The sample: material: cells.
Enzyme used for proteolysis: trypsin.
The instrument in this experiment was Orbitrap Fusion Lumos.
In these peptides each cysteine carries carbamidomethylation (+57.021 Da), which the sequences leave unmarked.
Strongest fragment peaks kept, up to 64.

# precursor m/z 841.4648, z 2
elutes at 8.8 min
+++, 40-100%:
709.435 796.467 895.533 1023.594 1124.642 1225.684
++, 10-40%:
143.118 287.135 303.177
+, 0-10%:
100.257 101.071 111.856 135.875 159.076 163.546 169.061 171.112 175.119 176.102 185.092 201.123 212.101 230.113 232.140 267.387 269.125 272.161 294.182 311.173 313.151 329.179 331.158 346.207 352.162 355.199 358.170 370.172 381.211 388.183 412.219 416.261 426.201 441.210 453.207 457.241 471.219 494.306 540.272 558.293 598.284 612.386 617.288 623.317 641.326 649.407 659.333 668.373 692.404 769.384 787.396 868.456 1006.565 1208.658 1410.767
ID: AVTGQTTQVSPPVIAGR - firm, 99%
Mods: none | Calculated monoisotopic mass: 1680.9159 Da | Explained intensity: 89% | Bond coverage: 14 of 16 | Precursor neutral mass: 1680.915 Da
Annotation: {"immonium Q": 101.071, "a2+": 143.118, "int TG": 159.076, "b2+": 171.112, "y1+": 175.119, "int SP": 185.092, "int VT": 201.123, "int QT-H2O": 212.101, "int QT": 230.113, "y2+": 232.140, "int TGQ-H2O": 269.125, "b3+": 272.161, "int TGQ": 287.135, "int PPV": 294.182, "y3+": 303.177, "b4-H2O+": 311.173, "int QTT-H2O": 313.151, "b4+": 329.179, "int QTT": 331.158, "int VSPP": 381.211, "int TGQT": 388.183, "int QVSP": 412.219, "y4+": 416.261, "b5+": 457.241, "b6-H2O+": 540.272, "b6+": 558.293, "y6+": 612.386, "b7-H2O+": 641.326, "b7+": 659.333, "y13-H2O++": 668.373, "y7-NH3+": 692.404, "y7+": 709.435, "b8-H2O+": 769.384, "b8+": 787.396, "y8+": 796.467, "b9-H2O+": 868.456, "y9+": 895.533, "y10-NH3+": 1006.565, "y10+": 1023.594, "y11+": 1124.642, "y12-NH3+": 1208.658, "y12+": 1225.684, "y14+": 1410.767}